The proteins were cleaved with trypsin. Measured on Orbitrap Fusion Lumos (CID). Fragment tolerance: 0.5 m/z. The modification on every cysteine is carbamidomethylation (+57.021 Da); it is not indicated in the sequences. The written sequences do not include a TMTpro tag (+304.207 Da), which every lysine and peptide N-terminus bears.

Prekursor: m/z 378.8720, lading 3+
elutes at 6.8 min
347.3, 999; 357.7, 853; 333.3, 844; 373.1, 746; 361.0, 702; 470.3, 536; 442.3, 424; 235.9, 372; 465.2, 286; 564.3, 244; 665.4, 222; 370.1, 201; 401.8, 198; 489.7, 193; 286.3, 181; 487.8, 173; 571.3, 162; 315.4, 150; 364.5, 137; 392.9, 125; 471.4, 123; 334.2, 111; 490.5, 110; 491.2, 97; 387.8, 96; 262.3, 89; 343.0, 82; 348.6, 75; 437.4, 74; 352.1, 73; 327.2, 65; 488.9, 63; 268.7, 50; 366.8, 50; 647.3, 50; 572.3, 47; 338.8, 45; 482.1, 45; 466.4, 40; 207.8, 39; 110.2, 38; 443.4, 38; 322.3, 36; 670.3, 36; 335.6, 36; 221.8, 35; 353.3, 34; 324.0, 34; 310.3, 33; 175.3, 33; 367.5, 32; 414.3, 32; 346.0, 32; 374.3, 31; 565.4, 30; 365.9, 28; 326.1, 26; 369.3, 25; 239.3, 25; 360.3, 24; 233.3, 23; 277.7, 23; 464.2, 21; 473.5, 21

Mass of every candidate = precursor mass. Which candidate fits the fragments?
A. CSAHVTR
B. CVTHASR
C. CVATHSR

Selected: B, CVTHASR. Totals of matched b and y ions: 4 for A, 14 for B and 9 for C.

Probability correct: 0.99
Peak annotations:
imm(H): 110.2
y4^2: 235.9
y2: 262.3
y5^2: 286.3
y3: 333.3
precursor-H2O^3: 373.1
b4-H2O^2: 392.9
b4^2: 401.8
b1: 465.2
b1 M+1: 466.4
y4: 470.3
y4 M+1: 471.4
b2: 564.3
b2 M+1: 565.4
y5: 571.3
y5 M+1: 572.3
b3: 665.4
y6: 670.3